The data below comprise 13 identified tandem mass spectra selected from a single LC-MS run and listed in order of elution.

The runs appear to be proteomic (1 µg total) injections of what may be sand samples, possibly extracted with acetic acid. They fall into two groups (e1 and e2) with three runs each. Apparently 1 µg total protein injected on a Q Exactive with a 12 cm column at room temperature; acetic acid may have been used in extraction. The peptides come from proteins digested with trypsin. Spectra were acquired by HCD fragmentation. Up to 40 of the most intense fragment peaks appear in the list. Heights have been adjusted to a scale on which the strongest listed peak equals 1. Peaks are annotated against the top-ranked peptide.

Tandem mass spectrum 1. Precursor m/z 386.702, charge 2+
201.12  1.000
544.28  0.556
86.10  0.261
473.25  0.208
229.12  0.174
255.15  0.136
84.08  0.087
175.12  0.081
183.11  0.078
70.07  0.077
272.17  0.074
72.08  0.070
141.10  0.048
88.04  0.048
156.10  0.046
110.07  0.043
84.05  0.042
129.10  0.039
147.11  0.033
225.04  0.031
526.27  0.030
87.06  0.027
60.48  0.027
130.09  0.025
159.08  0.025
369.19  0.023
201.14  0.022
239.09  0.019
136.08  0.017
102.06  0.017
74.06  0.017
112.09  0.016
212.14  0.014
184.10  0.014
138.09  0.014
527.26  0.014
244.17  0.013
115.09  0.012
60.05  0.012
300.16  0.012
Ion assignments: 60.05: Imm-S, 70.07: Imm-P, 86.10: Imm-L/I, 87.06: Imm-N, 88.04: a1+, 112.09: Imm-R-NH3, 159.08: int AS, 175.12: y1+, 201.12: a2+, 229.12: b2+, 255.15: y2-NH3+, 272.17: y2+, 300.16: b3+, 369.19: y3-NH3+, 473.25: y4+, 526.27: y5-H2O+, 527.26: y5-NH3+, 544.28: y5+
Leading candidate: DLASNPR
How sure: fairly confident
Elemental formula: C31H53N11O12

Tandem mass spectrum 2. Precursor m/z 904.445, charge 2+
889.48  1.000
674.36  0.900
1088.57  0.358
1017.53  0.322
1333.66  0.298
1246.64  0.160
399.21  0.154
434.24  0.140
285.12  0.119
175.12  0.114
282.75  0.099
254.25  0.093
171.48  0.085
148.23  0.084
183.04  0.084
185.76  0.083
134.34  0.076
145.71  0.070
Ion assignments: 175.12: y1+, 285.12: b3-H2O+, 434.24: y4+, 889.48: y9+, 1017.53: y10+, 1088.57: y11+, 1246.64: y13+, 1333.66: y14+
Leading candidate: NSTATSSAAQPSTGITGTR
How sure: fairly confident
Elemental formula: C71H122N24O31

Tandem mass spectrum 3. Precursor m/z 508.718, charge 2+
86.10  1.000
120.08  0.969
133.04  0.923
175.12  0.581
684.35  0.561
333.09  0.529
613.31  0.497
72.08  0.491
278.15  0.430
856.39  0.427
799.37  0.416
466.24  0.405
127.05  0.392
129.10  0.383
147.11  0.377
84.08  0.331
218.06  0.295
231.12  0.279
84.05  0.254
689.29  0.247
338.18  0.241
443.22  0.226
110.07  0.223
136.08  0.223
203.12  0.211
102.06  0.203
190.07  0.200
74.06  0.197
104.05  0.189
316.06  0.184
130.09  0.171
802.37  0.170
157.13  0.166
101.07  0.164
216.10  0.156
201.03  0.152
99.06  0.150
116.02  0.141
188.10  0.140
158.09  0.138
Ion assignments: 84.05: Imm-Q-NH3, 101.07: Imm-Q, 120.08: Imm-F, 133.04: a1+, 136.08: Imm-Y, 158.09: y1-NH3+, 175.12: y1+, 190.07: a2+, 218.06: b2+, 333.09: b3+, 338.18: y2+, 466.24: y3+, 613.31: y4+, 684.35: y5+, 799.37: y6+, 856.39: y7+
Leading candidate: C(cam)GDAFQYR
How sure: confident
Elemental formula: C43H61N13O14S

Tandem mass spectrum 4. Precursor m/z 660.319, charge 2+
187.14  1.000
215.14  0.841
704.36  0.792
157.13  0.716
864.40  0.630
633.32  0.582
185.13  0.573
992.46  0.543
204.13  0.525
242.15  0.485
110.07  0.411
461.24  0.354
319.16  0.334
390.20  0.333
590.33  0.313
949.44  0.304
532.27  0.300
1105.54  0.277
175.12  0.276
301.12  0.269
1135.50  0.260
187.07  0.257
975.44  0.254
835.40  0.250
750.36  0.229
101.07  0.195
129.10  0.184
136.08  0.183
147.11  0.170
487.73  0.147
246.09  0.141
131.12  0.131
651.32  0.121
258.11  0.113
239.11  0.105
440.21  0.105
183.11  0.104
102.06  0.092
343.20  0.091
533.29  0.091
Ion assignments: 102.06: Imm-E, 129.10: y1-H2O+, 147.11: y1+, 157.13: a2+, 185.13: b2+, 187.07: int GE, 204.13: y2+, 242.15: b3+, 246.09: int NM, 258.11: int AGE, 301.12: int GEN, 319.16: y3+, 390.20: y4+, 461.24: y5+, 532.27: y6+, 633.32: y7+, 704.36: y8+, 835.40: y9+, 949.44: y10+, 1135.50: y12+
Leading candidate: LAGENMATAAADGK
How sure: confident
Elemental formula: C53H90N16O21S
Likely also present: TLIQNC(cam)GGSTIR/2 at m/z 660.34, with 175.12: y1+, 215.14: b2+, 590.33: y6+, 750.36: y7+, 864.40: y8+, 992.46: y9+, 1105.54: y10+

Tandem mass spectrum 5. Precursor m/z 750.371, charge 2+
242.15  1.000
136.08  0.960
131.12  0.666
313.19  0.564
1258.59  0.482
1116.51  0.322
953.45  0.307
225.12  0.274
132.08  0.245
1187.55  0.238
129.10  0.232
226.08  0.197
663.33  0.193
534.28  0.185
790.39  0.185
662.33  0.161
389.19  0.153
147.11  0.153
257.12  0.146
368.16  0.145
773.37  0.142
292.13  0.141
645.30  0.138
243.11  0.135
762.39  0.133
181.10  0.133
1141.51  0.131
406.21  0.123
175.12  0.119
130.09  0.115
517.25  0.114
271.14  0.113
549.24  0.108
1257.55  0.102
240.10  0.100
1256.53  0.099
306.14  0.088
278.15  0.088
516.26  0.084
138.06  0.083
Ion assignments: 129.10: y1-H2O+, 130.09: y1-NH3+, 136.08: Imm-Y, 147.11: y1+, 225.12: b2-NH3+, 242.15: b2+, 257.12: int QQ, 271.14: int QAA, 278.15: y2+, 292.13: int YQ, 306.14: int AAY, 313.19: b3+, 389.19: y3-NH3+, 406.21: y3+, 516.26: y4-H2O+, 517.25: y4-NH3+, 534.28: y4+, 645.30: y5-NH3+, 662.33: y5+, 773.37: y6-NH3+, 790.39: y6+, 953.45: y7+, 1116.51: y8+, 1187.55: y9+, 1258.59: y10+
Leading candidate: LQAAYYQQQQMK
How sure: confident
Elemental formula: C66H102N18O20S

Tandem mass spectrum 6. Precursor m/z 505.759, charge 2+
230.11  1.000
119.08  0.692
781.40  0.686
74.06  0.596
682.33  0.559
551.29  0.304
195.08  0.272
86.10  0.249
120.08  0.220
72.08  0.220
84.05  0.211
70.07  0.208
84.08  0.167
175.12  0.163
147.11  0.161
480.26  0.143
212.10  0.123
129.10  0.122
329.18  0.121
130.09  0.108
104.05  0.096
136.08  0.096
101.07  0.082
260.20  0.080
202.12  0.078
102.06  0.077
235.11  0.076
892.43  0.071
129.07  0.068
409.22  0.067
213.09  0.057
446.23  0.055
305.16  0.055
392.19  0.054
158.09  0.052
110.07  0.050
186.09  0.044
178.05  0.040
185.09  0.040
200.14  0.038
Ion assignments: 72.08: Imm-V, 74.06: a1+, 84.05: Imm-Q-NH3, 101.07: Imm-Q, 104.05: Imm-M, 120.08: Imm-F, 158.09: y1-NH3+, 175.12: y1+, 202.12: a2+, 212.10: b2-H2O+, 213.09: b2-NH3+, 230.11: b2+, 235.11: int SF, 305.16: y2-NH3+, 329.18: b3+, 392.19: y3-NH3+, 409.22: y3+, 446.23: y8-H2O++, 480.26: y4+, 551.29: y5+, 682.33: y6+, 781.40: y7+, 892.43: y8-NH3+
Leading candidate: TQVMAASFR
How sure: confident
Elemental formula: C43H71N13O13S

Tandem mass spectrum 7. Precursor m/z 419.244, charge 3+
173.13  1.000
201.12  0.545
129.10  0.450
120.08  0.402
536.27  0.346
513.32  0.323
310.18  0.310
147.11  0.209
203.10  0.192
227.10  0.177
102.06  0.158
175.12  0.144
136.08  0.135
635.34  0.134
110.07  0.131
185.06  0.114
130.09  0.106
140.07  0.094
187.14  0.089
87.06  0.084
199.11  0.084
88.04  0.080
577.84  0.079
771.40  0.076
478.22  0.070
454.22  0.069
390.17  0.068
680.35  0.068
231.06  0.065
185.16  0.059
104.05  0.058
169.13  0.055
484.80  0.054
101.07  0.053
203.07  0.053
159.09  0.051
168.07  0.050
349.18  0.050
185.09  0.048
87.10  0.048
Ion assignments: 87.06: Imm-N, 102.06: Imm-E, 175.12: y1+, 203.10: a2+, 484.80: y8++, 513.32: y9++, 577.84: y10++
Leading candidate: TEGSLNIIRPR
How sure: fairly confident
Elemental formula: C53H94N18O17

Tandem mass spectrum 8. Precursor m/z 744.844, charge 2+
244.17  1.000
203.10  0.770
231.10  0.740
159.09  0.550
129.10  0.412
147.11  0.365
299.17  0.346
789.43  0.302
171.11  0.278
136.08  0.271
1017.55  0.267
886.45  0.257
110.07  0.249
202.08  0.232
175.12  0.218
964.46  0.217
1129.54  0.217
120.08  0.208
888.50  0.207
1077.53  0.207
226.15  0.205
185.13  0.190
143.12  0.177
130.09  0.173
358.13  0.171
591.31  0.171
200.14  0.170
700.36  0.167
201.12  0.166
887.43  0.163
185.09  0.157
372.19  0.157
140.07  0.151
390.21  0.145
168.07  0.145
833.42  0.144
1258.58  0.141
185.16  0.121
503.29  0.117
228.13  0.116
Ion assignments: 129.10: y1-H2O+, 130.09: y1-NH3+, 147.11: y1+, 159.09: Imm-W, 203.10: a2+, 226.15: y2-H2O+, 231.10: b2+, 244.17: y2+, 358.13: int NNE, 700.36: y6+, 886.45: y7+, 1129.54: y9+, 1258.58: y10+
Leading candidate: TEEGWWNNEVPK
How sure: confident
Elemental formula: C67H93N17O22

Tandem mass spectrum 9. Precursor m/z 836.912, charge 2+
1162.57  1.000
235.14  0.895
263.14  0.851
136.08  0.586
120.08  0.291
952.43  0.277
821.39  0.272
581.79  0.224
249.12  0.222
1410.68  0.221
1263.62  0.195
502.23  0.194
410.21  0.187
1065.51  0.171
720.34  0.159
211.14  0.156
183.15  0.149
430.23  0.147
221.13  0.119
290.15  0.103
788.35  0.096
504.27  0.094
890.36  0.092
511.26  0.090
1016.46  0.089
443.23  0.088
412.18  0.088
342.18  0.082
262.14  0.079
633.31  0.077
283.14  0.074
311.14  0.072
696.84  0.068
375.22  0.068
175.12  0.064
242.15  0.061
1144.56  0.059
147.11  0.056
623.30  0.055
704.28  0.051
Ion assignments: 120.08: Imm-F, 136.08: Imm-Y, 147.11: y1+, 183.15: int PL-CO, 211.14: int PL, 221.13: int FT-CO, 235.14: a2+, 249.12: int FT, 262.14: y2+, 263.14: b2+, 283.14: int YF-CO, 311.14: int YF, 342.18: int PLM, 375.22: y3+, 410.21: b3+, 412.18: int YFT, 443.23: int TPLM, 504.27: y4+, 511.26: b4+, 581.79: y10++, 623.30: y11-H2O++, 633.31: y5+, 696.84: y12-H2O++, 720.34: y6+, 821.39: y7+, 952.43: y8+, 1065.51: y9+, 1144.56: y10-H2O+, 1162.57: y10+, 1263.62: y11+, 1410.68: y12+
Leading candidate: VYFTPLMTSEELDK
How sure: confident
Elemental formula: C76H117N15O25S

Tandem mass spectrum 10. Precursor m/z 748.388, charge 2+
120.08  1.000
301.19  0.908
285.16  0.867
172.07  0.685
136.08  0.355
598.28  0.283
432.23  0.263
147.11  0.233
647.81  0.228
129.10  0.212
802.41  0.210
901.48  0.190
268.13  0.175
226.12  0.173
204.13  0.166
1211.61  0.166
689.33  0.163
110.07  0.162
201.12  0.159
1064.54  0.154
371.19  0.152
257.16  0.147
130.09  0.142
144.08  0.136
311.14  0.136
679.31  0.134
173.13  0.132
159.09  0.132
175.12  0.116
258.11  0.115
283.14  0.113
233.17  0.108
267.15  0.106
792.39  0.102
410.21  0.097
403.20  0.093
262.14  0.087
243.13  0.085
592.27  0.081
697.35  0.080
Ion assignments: 120.08: Imm-F, 129.10: y1-H2O+, 130.09: y1-NH3+, 136.08: Imm-Y, 144.08: a2+, 147.11: y1+, 172.07: b2+, 204.13: y2+, 243.13: int LE, 257.16: a3+, 258.11: int EQ, 267.15: b3-H2O+, 268.13: b3-NH3+, 283.14: int FY-CO, 285.16: b3+, 301.19: y3+, 311.14: int FY, 371.19: int LEQ, 410.21: int FYV, 432.23: b4+, 689.33: y6+, 802.41: y7+, 901.48: y8+, 1064.54: b9+, 1211.61: y10+
Leading candidate: NGLFYVLEQMPGK
How sure: confident
Elemental formula: C69H106N16O19S

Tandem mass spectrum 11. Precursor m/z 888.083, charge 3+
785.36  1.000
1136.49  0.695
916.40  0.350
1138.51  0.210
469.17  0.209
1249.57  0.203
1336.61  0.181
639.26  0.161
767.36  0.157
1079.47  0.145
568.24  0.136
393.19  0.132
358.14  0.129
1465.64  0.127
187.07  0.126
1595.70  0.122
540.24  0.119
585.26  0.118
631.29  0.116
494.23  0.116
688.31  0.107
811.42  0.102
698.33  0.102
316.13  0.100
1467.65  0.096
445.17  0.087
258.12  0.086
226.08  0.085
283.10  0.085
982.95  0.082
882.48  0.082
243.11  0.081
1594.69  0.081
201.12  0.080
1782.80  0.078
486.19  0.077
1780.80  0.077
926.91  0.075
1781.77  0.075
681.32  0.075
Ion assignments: 187.07: b2+, 201.12: int SI, 226.08: b3-H2O+, 243.11: int NQ, 258.12: int AW, 316.13: int WE, 358.14: b4+, 393.19: y3+, 445.17: int WEE, 469.17: b5-NH3+, 486.19: b5+, 494.23: y4+, 540.24: y9++, 568.24: b6-NH3+, 585.26: b6+, 631.29: y5+, 639.26: int PGHTMD, 681.32: b7-NH3+, 688.31: y6+, 767.36: y7-H2O+, 785.36: y7+, 811.42: b8+, 882.48: b9+, 916.40: y8+, 982.95: y17++, 1079.47: y9+, 1136.49: y10+, 1249.57: y11+, 1336.61: y12+, 1465.64: y13+, 1594.69: y14+, 1595.70: y14+ isotope, 1780.80: y15+
Leading candidate: ADGNQVILAWEESIGYMPGHTMDK
How sure: confident
Elemental formula: C116H176N30O38S2

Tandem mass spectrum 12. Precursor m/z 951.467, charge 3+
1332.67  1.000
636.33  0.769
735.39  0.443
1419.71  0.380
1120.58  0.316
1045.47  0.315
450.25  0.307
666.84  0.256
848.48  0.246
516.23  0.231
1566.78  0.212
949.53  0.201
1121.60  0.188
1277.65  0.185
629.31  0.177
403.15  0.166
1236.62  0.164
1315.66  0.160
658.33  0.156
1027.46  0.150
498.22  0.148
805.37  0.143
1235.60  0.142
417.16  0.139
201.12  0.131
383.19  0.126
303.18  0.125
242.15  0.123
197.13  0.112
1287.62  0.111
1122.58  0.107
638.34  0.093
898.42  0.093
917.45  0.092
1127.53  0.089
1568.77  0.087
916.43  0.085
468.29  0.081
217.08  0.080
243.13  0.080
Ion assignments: 201.12: b2+, 217.08: int SE, 242.15: int LQ, 243.13: int EI, 303.18: y2+, 403.15: int SEGE, 417.16: int SAEE, 450.25: y3+, 498.22: b5-H2O+, 516.23: b5+, 629.31: b6+, 636.33: y4+, 658.33: y11-NH3++, 666.84: y11++, 735.39: y5+, 848.48: y6+, 898.42: b9-H2O+, 916.43: b9+, 949.53: y7+, 1027.46: b10-H2O+, 1045.47: b10+, 1120.58: y9+, 1235.60: y10+, 1315.66: y11-NH3+, 1332.67: y11+, 1419.71: y12+, 1566.78: y13+
Leading candidate: ISEGEISAEELQFSPDGNTLVWFQR
How sure: confident
Elemental formula: C127H190N32O43

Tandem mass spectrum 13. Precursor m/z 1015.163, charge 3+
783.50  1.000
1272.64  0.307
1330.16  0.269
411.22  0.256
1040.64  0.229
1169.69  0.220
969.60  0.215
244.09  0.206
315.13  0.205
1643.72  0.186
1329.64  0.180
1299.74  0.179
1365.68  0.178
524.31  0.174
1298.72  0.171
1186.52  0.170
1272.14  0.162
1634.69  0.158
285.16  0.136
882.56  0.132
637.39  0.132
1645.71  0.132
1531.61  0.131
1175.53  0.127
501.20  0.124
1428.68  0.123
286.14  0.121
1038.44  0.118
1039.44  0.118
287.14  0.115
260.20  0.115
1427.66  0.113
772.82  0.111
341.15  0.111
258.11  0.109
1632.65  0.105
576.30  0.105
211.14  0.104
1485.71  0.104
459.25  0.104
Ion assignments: 211.14: int PL, 244.09: int GGE, 258.11: int GEA, 260.20: y2+, 315.13: b4+, 411.22: int PLAE, 501.20: b6+, 524.31: int PLAEL, 637.39: int PLAELL, 783.50: y7+, 882.56: y8+, 969.60: y9+, 1040.64: y10+, 1169.69: y11+, 1272.14: y23++, 1272.64: y23++ isotope, 1298.72: y12+, 1329.64: y24++, 1531.61: b15+, 1632.65: b16+
Leading candidate: AGGEADSEDEADRIDTIEEASVPLAELLK
How sure: fairly confident
Elemental formula: C127H207N33O53